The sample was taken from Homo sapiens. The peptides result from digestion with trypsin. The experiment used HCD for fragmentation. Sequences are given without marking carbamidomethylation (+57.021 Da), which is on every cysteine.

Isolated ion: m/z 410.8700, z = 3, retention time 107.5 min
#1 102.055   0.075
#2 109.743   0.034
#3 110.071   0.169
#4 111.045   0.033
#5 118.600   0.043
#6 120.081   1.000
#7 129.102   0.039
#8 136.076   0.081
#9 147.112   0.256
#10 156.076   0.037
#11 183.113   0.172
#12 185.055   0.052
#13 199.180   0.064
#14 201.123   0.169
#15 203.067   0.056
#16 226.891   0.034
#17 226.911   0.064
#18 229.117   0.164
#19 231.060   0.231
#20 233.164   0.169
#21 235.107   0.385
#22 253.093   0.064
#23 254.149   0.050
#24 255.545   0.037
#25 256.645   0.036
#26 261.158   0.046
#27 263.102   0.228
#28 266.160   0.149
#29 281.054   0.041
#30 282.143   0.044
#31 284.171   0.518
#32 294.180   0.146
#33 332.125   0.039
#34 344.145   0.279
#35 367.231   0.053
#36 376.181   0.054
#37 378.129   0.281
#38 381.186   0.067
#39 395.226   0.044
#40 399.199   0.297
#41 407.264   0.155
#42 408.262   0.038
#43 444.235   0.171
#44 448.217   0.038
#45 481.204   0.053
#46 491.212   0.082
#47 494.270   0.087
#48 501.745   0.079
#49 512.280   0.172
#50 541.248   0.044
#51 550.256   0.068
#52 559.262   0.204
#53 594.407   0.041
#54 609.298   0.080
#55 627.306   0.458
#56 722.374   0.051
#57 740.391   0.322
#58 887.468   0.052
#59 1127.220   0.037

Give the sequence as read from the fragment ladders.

The precursor's neutral mass is 1229.588 Da, given m/z 410.8700 and charge 3+.

Reading the y ions from the C-terminus, with water plus a proton (19.018) as the start:
y1 147.112: +128.094 = K
y2 284.171: +137.059 = H
y3 399.199: +115.028 = possibly D
y4 512.280: +113.081 = L/I
y5 627.306: +115.026 = D
y6 740.391: +113.085 = L/I
y7 887.468: +147.077 = F
The whole peptide (MH+) lies 343.13 above the last y ion, matching a gap, not read here

In the b series, reading runs from the N-terminus and begins at a proton (1.007):
b2 229.117: +228.110 = possibly D + L/I, or E + V, or M + P (order not shown)
b3 344.145: +115.028 = D
b4 491.212: +147.067 = F

Combined: [gap 228.110]DFLDL[gap 115.028]HK. These steps give only the mass of each gap. L = Leu or Ile.

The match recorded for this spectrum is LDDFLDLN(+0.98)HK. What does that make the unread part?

- LD: calculated 228.111, observed 228.110
- N(+0.98): calculated 115.027, observed 115.028
The whole peptide comes to 1229.593 Da, against 1229.588 measured.

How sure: secure
Identified fragments:
147.112 y1
284.171 y2
399.199 y3
512.280 y4
256.645 y4^2
627.306 y5
740.391 y6
887.468 y7
444.235 y7^2
501.745 y8^2
559.262 y9^2
229.117 b2
344.145 b3
491.212 b4
129.102 y1-H2O
266.160 y2-H2O
381.186 y3-H2O
494.270 y4-H2O
609.298 y5-H2O
722.374 y6-H2O
550.256 y9-H2O^2
201.123 a2
203.067 internal-DD-CO
231.060 internal-DD
233.164 internal-FL-CO
235.107 internal-DF-CO
253.093 internal-N(+0.98)H
261.158 internal-FL
263.102 internal-DF
378.129 internal-DDF
481.204 internal-DLN(+0.98)H
110.071 Imm-H
120.081 Imm-F